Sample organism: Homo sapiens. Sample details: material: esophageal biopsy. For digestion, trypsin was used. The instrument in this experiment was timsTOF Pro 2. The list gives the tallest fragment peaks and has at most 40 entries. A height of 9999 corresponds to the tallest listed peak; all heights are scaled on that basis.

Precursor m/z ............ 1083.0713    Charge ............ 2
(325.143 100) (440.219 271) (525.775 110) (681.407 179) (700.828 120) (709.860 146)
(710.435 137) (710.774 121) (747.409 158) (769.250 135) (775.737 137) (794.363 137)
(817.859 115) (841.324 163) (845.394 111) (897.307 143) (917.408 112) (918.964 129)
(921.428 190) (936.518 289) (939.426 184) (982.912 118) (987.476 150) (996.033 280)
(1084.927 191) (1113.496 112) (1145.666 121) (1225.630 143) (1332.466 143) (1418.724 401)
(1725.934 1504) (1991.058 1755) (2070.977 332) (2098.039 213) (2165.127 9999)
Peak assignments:
681.41  y_6
936.52  y_9 +PGT
1418.72  y_15
709.86  y_15++
1725.93  y_18 +PPL
996.03  y_21++ +PPA
440.22  b_5
747.41  b_8 +PPL
1991.06  b_22
Likeliest peptide: SSPPAPPLPPGSGSPGTPQALPR
Probability correct: 90%
Alternative assignments: n/a
PTMs: none
Chemical formula: C96H153N27O30
Mass error: +0.2 ppm
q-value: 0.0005
Protein match: SH3 domain-binding protein 1 (SH3BP1, Q9Y3L3)
Species: Homo sapiens
Stretches of unproven order: P3-A5, P6-L8, P9-S14, P15-T17, P18-P22